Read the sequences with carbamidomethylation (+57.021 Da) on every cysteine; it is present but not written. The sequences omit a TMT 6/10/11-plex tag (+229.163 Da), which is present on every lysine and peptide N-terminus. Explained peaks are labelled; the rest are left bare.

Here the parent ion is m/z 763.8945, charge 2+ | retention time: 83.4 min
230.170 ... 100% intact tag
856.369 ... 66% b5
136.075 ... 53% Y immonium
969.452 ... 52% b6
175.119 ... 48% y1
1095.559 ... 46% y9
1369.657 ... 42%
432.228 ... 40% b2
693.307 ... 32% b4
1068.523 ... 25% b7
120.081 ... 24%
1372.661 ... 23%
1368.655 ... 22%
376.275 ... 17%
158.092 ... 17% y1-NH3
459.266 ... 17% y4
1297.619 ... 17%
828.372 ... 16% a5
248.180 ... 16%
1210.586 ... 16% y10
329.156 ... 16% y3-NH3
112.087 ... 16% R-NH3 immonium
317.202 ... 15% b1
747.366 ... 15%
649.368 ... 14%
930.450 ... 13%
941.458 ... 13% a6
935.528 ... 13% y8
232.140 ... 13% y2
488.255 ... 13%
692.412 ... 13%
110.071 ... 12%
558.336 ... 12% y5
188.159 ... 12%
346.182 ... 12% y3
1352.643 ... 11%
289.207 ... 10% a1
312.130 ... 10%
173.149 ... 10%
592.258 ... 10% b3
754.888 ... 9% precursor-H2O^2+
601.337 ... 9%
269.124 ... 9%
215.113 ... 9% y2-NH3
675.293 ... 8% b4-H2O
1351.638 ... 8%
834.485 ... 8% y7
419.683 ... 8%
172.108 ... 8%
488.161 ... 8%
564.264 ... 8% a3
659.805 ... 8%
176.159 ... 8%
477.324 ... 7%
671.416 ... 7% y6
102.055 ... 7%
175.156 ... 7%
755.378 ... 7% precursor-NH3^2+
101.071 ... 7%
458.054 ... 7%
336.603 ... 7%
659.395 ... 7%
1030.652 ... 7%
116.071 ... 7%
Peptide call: SDCTYIVLNGR
Match confidence: confident, 99%
Mods: only the fixed ones
Formula: C62[13C]4H108N17[15N]O21S
Calculated monoisotopic mass: 1525.7762 Da
Precursor mass error: -1.1 ppm
Explained intensity: 63%
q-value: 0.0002

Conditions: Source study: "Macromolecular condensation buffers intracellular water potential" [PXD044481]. Derived from Mus musculus. Conditions of this sample: material: primary lung fibroblasts; tmt channels: control, hypoosmotic, hyperosmotic, low temperature, high temperature (duplicates) mixed in one run. The digesting enzyme was trypsin. Instrument: Q Exactive, HCD.